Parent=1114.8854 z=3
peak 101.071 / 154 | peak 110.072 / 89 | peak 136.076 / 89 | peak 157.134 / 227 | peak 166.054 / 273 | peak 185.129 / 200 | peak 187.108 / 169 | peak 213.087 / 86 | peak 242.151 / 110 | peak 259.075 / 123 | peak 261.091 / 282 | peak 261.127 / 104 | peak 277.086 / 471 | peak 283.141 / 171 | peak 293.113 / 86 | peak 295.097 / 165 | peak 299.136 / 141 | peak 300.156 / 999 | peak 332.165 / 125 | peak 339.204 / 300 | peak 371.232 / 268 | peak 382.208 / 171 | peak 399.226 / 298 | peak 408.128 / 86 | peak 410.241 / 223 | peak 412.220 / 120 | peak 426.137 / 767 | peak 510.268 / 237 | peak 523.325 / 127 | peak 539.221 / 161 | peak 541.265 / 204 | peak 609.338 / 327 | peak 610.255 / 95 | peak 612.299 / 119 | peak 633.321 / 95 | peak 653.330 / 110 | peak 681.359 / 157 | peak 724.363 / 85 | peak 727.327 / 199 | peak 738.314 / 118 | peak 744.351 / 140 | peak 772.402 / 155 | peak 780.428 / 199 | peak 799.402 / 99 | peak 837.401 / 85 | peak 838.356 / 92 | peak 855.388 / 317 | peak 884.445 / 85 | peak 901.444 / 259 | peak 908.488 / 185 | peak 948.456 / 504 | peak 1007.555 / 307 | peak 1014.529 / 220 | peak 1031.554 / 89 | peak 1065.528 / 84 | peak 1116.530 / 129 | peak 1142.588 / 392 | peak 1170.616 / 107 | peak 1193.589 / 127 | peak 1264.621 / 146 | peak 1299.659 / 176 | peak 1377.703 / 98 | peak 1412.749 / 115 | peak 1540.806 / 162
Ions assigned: 166.05 [y1 +M(+15.99)], 295.10 [y2 +E], 426.14 [y3 +M], 539.22 [y4 +I], 610.26 [y5 +A], 738.31 [y6 +Q], 948.46 [y8 +PL], 185.13 [b2 +AI], 300.16 [b3 +D], 399.23 [b4 +V], 681.36 [b7 +PGQ], 780.43 [b8 +V], 908.49 [b9 +Q], 1007.56 [b10 +V], 1170.62 [b11 +Y], 1299.66 [b12 +E], 1412.75 [b13 +L], 1540.81 [b14 +Q], 277.09 [y2-H2O], 408.13 [y3-H2O], 157.13 [a2], 371.23 [a4], 242.15 [internal LQ], 261.09 [internal ME], 283.14 [internal PGQ], 293.11 [internal YE], 299.14 [internal PSN], 339.20 [internal LQP], 382.21 [internal VPGQ], 410.24 [internal PLQA], 412.22 [internal PSNL], 510.27 [internal PGQVQ], 523.33 [internal PLQAI], 541.27 [internal PSNLE], 609.34 [internal PGQVQV], 612.30 [internal PSNLEA], 101.07 [immonium Q], 136.08 [immonium Y]
Candidate: AIDVPGQVQVYELQPSNLEADQPLQAIMEM(+15.99) (0.99)
Calculated monoisotopic mass: 3341.6159 Da
Precursor error: +5.5 ppm
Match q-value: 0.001
Species: Homo sapiens
Neutral mass: 3341.634 Da
Specificity: one end was not made by the enzyme
Order not fixed by the main ion series: A1-I2, P5-Q7, P15-Q22, P23-L24

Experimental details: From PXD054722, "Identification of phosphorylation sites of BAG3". Taxonomy: Homo sapiens. The protein sample was treated with trypsin for digestion. The mass spectrometer used was Q Exactive, with HCD as the fragmentation method.